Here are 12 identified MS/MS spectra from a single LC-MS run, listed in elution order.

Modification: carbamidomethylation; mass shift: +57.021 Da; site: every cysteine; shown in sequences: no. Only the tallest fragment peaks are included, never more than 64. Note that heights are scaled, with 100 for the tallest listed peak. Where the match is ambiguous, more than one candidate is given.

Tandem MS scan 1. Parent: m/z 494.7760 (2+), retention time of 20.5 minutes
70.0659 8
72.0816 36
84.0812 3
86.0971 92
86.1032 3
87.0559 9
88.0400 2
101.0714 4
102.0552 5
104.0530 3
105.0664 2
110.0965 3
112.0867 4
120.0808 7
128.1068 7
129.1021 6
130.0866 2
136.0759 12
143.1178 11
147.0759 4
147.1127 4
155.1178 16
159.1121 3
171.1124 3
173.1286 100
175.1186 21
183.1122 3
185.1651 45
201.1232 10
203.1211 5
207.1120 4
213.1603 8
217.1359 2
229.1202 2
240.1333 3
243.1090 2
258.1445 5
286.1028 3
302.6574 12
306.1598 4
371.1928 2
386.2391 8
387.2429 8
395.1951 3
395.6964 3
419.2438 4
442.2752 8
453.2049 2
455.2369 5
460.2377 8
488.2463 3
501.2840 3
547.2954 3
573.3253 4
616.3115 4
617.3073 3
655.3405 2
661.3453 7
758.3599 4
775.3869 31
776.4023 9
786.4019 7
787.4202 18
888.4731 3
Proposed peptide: VINNQLMR via the M+1 peak 0.99
PTMs: none
Formula: C41H74N14O12S
Cleavages seen: 6 of 7
Taxon: Echinococcus multilocularis
Measured neutral mass: 987.537 Da (M+1 peak)
Assigned peaks: y1 175.1186 | y2 306.1598 | y3 419.2438 | y5 661.3453 | y6 775.3869 | y7 888.4731 | b2 213.1603 | y6-17 758.3599 | a2 185.1651 | int NQ 243.1090 | immonium V 72.0816 | immonium L/I 86.0971 | immonium N 87.0559 | immonium Q 101.0714 | immonium M 104.0530 | immonium R-17 112.0867

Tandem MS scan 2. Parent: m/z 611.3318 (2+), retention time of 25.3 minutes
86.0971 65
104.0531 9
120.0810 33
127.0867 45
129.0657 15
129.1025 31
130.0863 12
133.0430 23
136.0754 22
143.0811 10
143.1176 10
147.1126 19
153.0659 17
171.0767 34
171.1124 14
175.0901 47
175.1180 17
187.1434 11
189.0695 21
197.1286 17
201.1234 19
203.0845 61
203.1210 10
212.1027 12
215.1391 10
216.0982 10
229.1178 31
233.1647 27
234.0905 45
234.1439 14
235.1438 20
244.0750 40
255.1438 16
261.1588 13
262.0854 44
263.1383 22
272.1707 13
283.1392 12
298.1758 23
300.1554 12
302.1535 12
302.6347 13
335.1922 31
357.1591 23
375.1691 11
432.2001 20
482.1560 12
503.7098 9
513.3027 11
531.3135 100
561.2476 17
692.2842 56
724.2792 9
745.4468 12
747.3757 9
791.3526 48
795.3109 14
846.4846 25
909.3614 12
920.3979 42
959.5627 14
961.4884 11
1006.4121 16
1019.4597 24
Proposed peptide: CTLTTIPVTSK via the M+1 peak 0.99
PTMs: only the fixed ones
Formula: C52H93N13O18S
Cleavages seen: 7 of 10
Taxon: Echinococcus multilocularis
Measured neutral mass: 1220.649 Da (M+1 peak)
Assigned peaks: y1 147.1126 | y2 234.1439 | y3 335.1922 | y5 531.3135 | y7 745.4468 | y8 846.4846 | b2 262.0854 | b3 375.1691 | y1-18 129.1025 | y1-17 130.0863 | y5-18 513.3027 | b2-18 244.0750 | b3-18 357.1591 | a1 133.0430 | a2 234.0905 | int PVT 298.1758 | immonium L/I 86.0971

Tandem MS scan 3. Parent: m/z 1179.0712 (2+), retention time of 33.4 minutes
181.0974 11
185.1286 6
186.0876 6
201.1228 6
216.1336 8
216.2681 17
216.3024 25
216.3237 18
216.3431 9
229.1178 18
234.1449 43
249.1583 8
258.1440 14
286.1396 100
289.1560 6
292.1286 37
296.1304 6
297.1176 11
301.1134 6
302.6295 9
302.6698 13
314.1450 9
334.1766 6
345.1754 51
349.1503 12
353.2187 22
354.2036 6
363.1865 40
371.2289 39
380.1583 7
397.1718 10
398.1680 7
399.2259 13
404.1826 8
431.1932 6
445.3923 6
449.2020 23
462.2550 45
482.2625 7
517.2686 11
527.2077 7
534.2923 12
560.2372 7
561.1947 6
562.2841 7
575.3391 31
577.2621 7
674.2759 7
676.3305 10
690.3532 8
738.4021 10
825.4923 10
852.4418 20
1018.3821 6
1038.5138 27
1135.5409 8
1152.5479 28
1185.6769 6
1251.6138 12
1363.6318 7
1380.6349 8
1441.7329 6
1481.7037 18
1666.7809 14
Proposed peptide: LDGLYQGQTEVNGENYLVESK via the M+1 peak 0.99
PTMs: none
Formula: C102H158N26O38
Cleavages seen: 15 of 20
Taxon: Echinococcus multilocularis
Measured neutral mass: 2356.128 Da (M+1 peak)
Assigned peaks: y2 234.1449 | y3 363.1865 | y4 462.2550 | y5 575.3391 | y6 738.4021 | y7 852.4418 | y9 1038.5138 | y10 1152.5479 | y11 1251.6138 | y13 1481.7037 | y15 1666.7809 | b2 229.1178 | b3 286.1396 | b4 399.2259 | b5 562.2841 | b6 690.3532 | y2-18 216.1336 | y3-18 345.1754 | y10-17 1135.5409 | y12-17 1363.6318 | a2 201.1228 | a3 258.1440 | a4 371.2289 | a5 534.2923 | int QG 186.0876 | int YQ 292.1286 | int NGE 301.1134 | int QGQ 314.1450 | int GLY 334.1766 | int YQG 349.1503 | int DGLY 449.2020

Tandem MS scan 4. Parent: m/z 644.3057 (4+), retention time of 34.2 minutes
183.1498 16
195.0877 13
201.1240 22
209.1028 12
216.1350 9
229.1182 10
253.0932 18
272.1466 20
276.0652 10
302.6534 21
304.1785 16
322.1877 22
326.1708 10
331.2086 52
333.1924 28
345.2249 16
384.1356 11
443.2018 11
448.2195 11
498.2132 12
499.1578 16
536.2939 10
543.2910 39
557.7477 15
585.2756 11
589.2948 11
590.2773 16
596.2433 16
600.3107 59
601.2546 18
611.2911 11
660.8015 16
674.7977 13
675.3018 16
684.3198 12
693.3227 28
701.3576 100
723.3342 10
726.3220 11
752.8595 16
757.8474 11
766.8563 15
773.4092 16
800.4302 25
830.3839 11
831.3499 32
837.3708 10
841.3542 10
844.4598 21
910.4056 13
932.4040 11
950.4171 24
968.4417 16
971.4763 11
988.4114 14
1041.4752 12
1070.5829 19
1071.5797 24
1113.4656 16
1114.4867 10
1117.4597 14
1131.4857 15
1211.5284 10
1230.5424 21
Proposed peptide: AIHGYGLGEREDSFPIDMHDWK via the M+1 peak 0.90
PTMs: none
Formula: C115H165N31O35S
Cleavages seen: 7 of 21
Taxon: Echinococcus multilocularis
Measured neutral mass: 2573.194 Da (M+1 peak)
Assigned peaks: y2 333.1924 | y3 448.2195 | y4 585.2756 | y6 831.3499 | y8 1041.4752 | b3 322.1877 | b13^2 693.3227 | b14^2 766.8563 | b3-18 304.1785 | b13-18^2 684.3198 | b14-18^2 757.8474

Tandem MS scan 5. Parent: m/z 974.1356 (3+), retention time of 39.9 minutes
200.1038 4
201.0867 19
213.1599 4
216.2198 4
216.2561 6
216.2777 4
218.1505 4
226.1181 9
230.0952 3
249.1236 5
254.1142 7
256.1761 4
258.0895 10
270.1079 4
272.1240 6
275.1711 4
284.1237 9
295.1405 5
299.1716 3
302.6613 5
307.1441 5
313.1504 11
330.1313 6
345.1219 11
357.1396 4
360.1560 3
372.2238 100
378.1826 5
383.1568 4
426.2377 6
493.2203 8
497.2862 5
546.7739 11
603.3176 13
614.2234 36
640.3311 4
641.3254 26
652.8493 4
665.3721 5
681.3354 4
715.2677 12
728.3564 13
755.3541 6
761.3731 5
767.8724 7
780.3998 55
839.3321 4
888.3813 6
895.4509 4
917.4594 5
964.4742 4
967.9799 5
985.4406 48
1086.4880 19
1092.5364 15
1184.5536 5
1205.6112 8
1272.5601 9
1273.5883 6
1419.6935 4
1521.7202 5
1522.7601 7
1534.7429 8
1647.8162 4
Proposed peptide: VRGPSPADPSQIVDDLWTPCSPGDPGAK via the M+1 peak 0.99
PTMs: only the fixed ones
Formula: C126H195N35O43S
Cleavages seen: 18 of 27
Taxon: Echinococcus multilocularis
Measured neutral mass: 2919.385 Da (M+1 peak)
Assigned peaks: y2 218.1505 | y3 275.1711 | y4 372.2238 | y7 641.3254 | y8 728.3564 | y9 888.3813 | y10 985.4406 | y10^2 493.2203 | y11 1086.4880 | y12 1272.5601 | b2 256.1761 | b5 497.2862 | b7 665.3721 | b8 780.3998 | b10 964.4742 | b11 1092.5364 | b11^2 546.7739 | b12 1205.6112 | b12^2 603.3176 | b13^2 652.8493 | b15 1534.7429 | b15^2 767.8724 | b16 1647.8162 | b17^2 917.4594 | b18^2 967.9799 | int IV 213.1599 | int PGA 226.1181 | int PC-28 230.0952 | int PC 258.0895 | int PGD 270.1079 | int PAD 284.1237 | int PSQ-18 295.1405 | int PSQ 313.1504 | int VDD 330.1313 | int PCS 345.1219 | int SPGD 357.1396 | int PCSPGD 614.2234 | int PSQIVD 640.3311

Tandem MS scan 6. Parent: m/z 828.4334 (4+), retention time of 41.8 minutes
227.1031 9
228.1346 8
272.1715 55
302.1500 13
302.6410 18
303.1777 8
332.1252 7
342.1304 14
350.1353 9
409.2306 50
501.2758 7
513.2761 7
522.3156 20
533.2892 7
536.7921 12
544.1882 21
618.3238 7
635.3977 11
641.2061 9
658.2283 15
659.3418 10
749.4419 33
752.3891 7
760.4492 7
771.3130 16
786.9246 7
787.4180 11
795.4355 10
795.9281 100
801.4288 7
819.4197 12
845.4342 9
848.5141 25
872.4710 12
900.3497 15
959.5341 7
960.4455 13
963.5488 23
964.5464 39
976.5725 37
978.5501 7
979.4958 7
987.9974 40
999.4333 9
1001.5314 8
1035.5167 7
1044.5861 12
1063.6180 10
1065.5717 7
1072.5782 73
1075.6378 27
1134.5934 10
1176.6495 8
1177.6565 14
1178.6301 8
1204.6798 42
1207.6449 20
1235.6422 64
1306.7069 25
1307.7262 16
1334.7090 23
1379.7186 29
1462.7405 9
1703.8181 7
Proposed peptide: SLSLERPFAAYVPEDSDNIEVQVNLIHPR via the M+2 peak 0.90
PTMs: none
Formula: C147H230N40O47
Cleavages seen: 13 of 28
Taxon: Echinococcus multilocularis
Measured neutral mass: 3309.704 Da (M+2 peak)
Assigned peaks: y2 272.1715 | y3 409.2306 | y4 522.3156 | y5 635.3977 | y6 749.4419 | y7 848.5141 | y8 976.5725 | y9 1075.6378 | y10 1204.6798 | y17^2 987.9974 | b9^2 501.2758 | b10 1072.5782 | b10^2 536.7921 | b11 1235.6422 | b11^2 618.3238 | b12 1334.7090 | y8-17 959.5341 | b12-17^2 659.3418 | a10 1044.5861 | a11 1207.6449 | a12 1306.7069 | int PE 227.1031 | int NI 228.1346 | int PED 342.1304 | int PEDSD 544.1882 | int PEDSDN 658.2283

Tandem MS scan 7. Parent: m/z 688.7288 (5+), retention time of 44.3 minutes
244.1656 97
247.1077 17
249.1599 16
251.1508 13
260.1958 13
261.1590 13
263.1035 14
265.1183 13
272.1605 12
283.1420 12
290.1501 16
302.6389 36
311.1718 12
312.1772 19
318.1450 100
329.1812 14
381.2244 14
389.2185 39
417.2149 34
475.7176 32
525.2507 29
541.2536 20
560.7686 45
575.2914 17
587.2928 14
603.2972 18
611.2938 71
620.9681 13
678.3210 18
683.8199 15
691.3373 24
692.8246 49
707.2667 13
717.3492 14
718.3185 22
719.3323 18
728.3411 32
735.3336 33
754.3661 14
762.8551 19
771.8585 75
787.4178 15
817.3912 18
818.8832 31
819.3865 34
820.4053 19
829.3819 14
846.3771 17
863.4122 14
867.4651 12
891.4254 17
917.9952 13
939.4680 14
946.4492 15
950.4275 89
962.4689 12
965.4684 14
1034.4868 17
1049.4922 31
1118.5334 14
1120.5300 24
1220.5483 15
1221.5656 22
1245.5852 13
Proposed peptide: GPYVWDVEGNKYLDFLSAYTAVSQGHCHPK via the M+1 peak 0.90; alternatively GPYVWDVEGN(deam)KYLDFLSAYTAVSQGHCHPK 0.10
PTMs: only the fixed ones
Formula: C157H224N40O46S
Cleavages seen: 19 of 29
Taxon: Echinococcus multilocularis
Measured neutral mass: 3438.608 Da (M+1 peak)
Assigned peaks for the first candidate: y2 244.1656 | y3 381.2244 | y4 541.2536 | y5 678.3210 | y6 735.3336 | y8 950.4275 | y8^2 475.7176 | y9 1049.4922 | y9^2 525.2507 | y10 1120.5300 | y10^2 560.7686 | y11 1221.5656 | y11^2 611.2938 | y12^2 692.8246 | y13^2 728.3411 | y14^2 771.8585 | b3 318.1450 | b4 417.2149 | b5 603.2972 | b6 718.3185 | b7 817.3912 | b11 1245.5852 | b14^2 818.8832 | y7-17 846.3771 | y12-18^2 683.8199 | y13-18^2 719.3323 | y14-18^2 762.8551 | y15-18^2 819.3865 | a3 290.1501 | a4 389.2185 | int YT-18 247.1077 | int FL 261.1590 | int DF 263.1035 | int YT 265.1183 | int LSA 272.1605

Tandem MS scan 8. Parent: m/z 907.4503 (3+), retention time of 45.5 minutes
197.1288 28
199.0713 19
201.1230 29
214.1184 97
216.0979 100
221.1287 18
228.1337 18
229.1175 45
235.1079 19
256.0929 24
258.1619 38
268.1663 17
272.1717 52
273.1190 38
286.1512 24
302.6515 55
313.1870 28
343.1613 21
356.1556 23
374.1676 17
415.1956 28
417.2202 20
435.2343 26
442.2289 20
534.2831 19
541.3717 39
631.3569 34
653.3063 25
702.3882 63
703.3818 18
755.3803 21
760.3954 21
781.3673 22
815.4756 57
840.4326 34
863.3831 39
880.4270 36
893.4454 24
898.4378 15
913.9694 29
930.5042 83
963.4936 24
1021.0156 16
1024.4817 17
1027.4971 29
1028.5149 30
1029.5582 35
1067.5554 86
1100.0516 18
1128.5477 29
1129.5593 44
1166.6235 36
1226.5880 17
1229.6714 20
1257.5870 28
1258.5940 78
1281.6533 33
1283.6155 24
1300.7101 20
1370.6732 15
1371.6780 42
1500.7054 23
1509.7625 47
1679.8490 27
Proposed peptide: SQGTFGTDVFGIDLDVHDIATLQNR via the M+1 peak 0.99
PTMs: none
Formula: C118H183N33O41
Cleavages seen: 17 of 24
Taxon: Echinococcus multilocularis
Measured neutral mass: 2719.329 Da (M+1 peak)
Assigned peaks: y3 417.2202 | y5 631.3569 | y6 702.3882 | y7 815.4756 | y8 930.5042 | y9 1067.5554 | y9^2 534.2831 | y10 1166.6235 | y11 1281.6533 | y13 1509.7625 | y13^2 755.3803 | y15 1679.8490 | y15^2 840.4326 | y16^2 913.9694 | y17^2 963.4936 | y18^2 1021.0156 | y20^2 1100.0516 | b2 216.0979 | b3 273.1190 | b4 374.1676 | b2-17 199.0713 | b3-17 256.0929 | b4-18 356.1556 | int ID-28 201.1230 | int ID 229.1175

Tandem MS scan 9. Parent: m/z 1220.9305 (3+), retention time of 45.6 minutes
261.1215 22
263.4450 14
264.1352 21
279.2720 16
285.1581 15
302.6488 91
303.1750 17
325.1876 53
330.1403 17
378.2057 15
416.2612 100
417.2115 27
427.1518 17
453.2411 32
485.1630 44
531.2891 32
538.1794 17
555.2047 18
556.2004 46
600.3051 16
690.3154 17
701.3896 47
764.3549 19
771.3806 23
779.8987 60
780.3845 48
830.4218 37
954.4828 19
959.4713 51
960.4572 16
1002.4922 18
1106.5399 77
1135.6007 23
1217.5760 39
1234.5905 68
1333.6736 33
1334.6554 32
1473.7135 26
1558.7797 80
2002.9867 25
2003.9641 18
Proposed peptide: QNSDGAIMTLQHTFLPSPYPQVQFEEAVDIQR via the M+1 peak 0.85; alternatively other 0.15
PTMs: none
Formula: C162H247N43O52S
Cleavages seen: 12 of 31
Taxon: Echinococcus multilocularis
Measured neutral mass: 3659.770 Da (M+1 peak)
Assigned peaks: y2 303.1750 | y3 416.2612 | y4 531.2891 | y6 701.3896 | y7 830.4218 | y8 959.4713 | y9 1106.5399 | y10 1234.5905 | y11 1333.6736 | y13 1558.7797 | y13^2 779.8987 | y17 2002.9867 | b3 330.1403 | y10-17 1217.5760 | y13-17^2 771.3806 | b4-18 427.1518 | b5-17 485.1630 | b6-17 556.2004 | b13-18^2 690.3154 | b14-17^2 764.3549 | int PY 261.1215 | int PQV 325.1876 | int AIMT 417.2115 | int PQVQ 453.2411

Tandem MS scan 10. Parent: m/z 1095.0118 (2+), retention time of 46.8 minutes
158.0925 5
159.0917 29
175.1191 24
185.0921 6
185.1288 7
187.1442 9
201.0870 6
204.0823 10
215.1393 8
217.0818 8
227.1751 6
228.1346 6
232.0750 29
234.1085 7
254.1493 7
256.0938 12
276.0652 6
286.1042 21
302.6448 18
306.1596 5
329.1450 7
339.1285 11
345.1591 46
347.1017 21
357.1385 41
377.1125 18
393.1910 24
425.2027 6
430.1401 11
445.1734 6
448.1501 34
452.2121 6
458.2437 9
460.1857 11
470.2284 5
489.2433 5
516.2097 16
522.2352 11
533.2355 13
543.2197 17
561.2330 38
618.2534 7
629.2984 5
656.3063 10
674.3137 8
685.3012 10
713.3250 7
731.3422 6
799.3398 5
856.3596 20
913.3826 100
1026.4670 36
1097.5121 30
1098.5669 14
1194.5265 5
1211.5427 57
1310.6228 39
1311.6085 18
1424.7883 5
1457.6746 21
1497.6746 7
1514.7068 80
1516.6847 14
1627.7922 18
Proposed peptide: TDCALLGFVNAIGGNYESMR via the M+1 peak 0.99
PTMs: only the fixed ones
Formula: C93H146N26O31S2
Cleavages seen: 18 of 19
Taxon: Echinococcus multilocularis
Measured neutral mass: 2188.009 Da (M+1 peak)
Assigned peaks: y1 175.1191 | y2 306.1596 | y3 393.1910 | y4 522.2352 | y5 685.3012 | y6 799.3398 | y7 856.3596 | y8 913.3826 | y9 1026.4670 | y10 1097.5121 | y11 1211.5427 | y12 1310.6228 | y13 1457.6746 | y14 1514.7068 | y15 1627.7922 | b2 217.0818 | b3 377.1125 | b4 448.1501 | b5 561.2330 | b6 674.3137 | b7 731.3422 | y1-17 158.0925 | y11-17 1194.5265 | y14-17 1497.6746 | b4-18 430.1401 | b5-18 543.2197 | b6-18 656.3063 | b7-18 713.3250 | a5 533.2355 | int AL 185.1288 | int LL 227.1751 | int IGG 228.1346 | int CA 232.0750 | int DC 276.0652 | int CAL 345.1591 | int DCA 347.1017 | int CALL 458.2437 | int DCAL 460.1857

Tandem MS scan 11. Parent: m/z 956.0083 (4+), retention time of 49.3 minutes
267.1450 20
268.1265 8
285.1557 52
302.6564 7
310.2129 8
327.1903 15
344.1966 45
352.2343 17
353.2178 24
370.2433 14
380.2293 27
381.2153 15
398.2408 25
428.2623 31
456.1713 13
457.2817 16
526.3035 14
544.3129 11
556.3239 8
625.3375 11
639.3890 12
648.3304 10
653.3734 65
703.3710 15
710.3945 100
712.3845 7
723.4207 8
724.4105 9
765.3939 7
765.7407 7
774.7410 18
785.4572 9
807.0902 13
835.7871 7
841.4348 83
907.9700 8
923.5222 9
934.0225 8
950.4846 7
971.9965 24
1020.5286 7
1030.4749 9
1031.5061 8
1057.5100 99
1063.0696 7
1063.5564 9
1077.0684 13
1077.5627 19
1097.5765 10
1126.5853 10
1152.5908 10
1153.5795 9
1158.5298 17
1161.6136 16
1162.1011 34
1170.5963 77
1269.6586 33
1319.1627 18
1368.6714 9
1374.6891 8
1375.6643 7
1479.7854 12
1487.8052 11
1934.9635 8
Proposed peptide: QVGLPFVLSIQPFAHLHPDDQPLVLTDMGPQGPVR via the M+2 peak 0.90
PTMs: none
Formula: C175H272N46O48S
Cleavages seen: 12 of 34
Taxon: Echinococcus multilocularis
Measured neutral mass: 3820.004 Da (M+2 peak)
Assigned peaks: y4 428.2623 | y5 556.3239 | y6 653.3734 | y6^2 327.1903 | y7 710.3945 | y8 841.4348 | y10 1057.5100 | y11 1170.5963 | y12 1269.6586 | y18 1934.9635 | y24^2 1319.1627 | b3 285.1557 | b4 398.2408 | y11-18 1152.5908 | y25-17^2 1374.6891 | b3-18 267.1450 | b3-17 268.1265 | b4-18 380.2293 | b4-17 381.2153 | b6-17 625.3375 | b7-18 723.4207 | b7-17 724.4105 | b17-18^2 934.0225 | b20-18^2 1097.5765 | b21-18^2 1161.6136 | b21-17^2 1162.1011 | a4 370.2433 | int PLV 310.2129 | int PFV 344.1966 | int PDDQ 456.1713 | int LPFV 457.2817 | int PFVLS 544.3129 | int PFAHLH 703.3710

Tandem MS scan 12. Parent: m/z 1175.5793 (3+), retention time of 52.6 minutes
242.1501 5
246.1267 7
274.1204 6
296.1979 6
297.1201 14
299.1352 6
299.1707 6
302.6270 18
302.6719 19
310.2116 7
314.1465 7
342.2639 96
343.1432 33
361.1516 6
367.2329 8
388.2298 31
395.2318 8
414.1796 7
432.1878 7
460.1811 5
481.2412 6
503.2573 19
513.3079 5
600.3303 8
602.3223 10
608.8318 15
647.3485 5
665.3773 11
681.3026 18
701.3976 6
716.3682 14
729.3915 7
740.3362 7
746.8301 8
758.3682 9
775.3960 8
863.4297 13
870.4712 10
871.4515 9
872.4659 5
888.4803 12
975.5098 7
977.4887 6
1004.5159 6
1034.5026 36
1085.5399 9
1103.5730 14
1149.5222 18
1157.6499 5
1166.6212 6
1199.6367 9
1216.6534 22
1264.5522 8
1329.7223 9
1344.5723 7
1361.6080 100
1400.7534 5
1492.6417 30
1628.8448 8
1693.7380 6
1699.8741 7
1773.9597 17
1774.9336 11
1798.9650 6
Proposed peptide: QLGLSEFLSQLIASACISIMPDDGNFNVDNVR via the M+1 peak 0.99
PTMs: only the fixed ones
Formula: C152H243N41O51S2
Cleavages seen: 20 of 31
Taxon: Echinococcus multilocularis
Measured neutral mass: 3523.716 Da (M+1 peak)
Assigned peaks: y3 388.2298 | y4 503.2573 | y5 602.3223 | y6 716.3682 | y7 863.4297 | y8 977.4887 | y9 1034.5026 | y10 1149.5222 | y11 1264.5522 | y12 1361.6080 | y12^2 681.3026 | y13 1492.6417 | y13^2 746.8301 | b2 242.1501 | b3 299.1707 | b7 775.3960 | b8 888.4803 | b9 975.5098 | b10 1103.5730 | b11 1216.6534 | b12 1329.7223 | b13 1400.7534 | y12-17 1344.5723 | b4-17 395.2318 | b7-17 758.3682 | b8-18 870.4712 | b8-17 871.4515 | b11-17 1199.6367 | int CI-28 246.1267 | int CI 274.1204 | int CIS-18 343.1432 | int CIS 361.1516 | int SACI 432.1878

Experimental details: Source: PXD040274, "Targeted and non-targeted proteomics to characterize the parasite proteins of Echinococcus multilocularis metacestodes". Derived from Echinococcus multilocularis. Recorded for this sample: material: metacestode vesicle tissue; method: nanoLC C18, Q Exactive, data-dependent label-free. Proteolysis: trypsin. These are HCD spectra.